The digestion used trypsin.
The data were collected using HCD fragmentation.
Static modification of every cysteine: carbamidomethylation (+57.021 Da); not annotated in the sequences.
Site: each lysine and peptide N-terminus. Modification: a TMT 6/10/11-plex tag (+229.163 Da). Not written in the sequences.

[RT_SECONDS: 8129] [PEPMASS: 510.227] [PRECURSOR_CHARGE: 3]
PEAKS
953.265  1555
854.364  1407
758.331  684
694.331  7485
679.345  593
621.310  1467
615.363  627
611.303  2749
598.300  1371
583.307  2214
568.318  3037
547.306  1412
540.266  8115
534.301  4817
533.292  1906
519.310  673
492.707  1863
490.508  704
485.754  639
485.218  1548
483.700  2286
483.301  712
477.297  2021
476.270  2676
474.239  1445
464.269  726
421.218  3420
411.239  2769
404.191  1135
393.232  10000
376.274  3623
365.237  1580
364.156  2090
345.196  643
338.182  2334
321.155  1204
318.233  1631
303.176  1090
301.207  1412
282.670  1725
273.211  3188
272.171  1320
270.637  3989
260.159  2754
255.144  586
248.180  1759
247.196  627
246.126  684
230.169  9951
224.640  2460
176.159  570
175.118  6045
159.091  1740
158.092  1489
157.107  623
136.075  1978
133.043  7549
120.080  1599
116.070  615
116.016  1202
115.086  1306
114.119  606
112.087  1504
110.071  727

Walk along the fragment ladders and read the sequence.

The precursor at m/z 510.227, charge 3+, has a neutral mass of 1527.659 Da.

y-ion ladder, read starting at the C-terminus, from H2O plus a proton (19.018):
y1 175.118: +156.100 = R
y2 338.182: +163.064 = Y
y3 485.218: +147.036 = M(+15.99)
y4 598.300: +113.082 = L/I
y5 758.331: +160.031 = C(+57.02)
Final y -> MH+: 770.34 = a gap, not read here

b-ion series, N-terminus onward, starting at 1.007 (a proton):
b1 393.232: +392.225 = Y with the terminal +229.16
b2 540.266: +147.034 = M(+15.99)
b3 611.303: +71.037 = A

From b 611.303, y 758.331 and the neutral mass: 160.04 = C(+57.02)

The spectrum matches YM[Oxidation]ACCLM[Oxidation]YR, whose calculated mass is 1527.655 Da. Caveat: nothing in these steps tells L from I.

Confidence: 99%
Explained peaks: y1 = 175.12, y2 = 338.18, y3 = 485.22, y4 = 598.30, y5 = 758.33, b1 = 393.23, b2 = 540.27, b3 = 611.30, y1-H2O = 157.11, y1-NH3 = 158.09, y2-NH3 = 321.16, y3-CH4SO = 421.22, y4-CH4SO = 534.30, y5-CH4SO = 694.33, y6-CH4SO = 854.36, b2-CH4SO = 476.27, b3-CH4SO = 547.31, a1 = 365.24, a3 = 583.31, imm. R-NH3 = 112.09, imm. C(cam) = 133.04, imm. Y = 136.08, tag ion = 230.17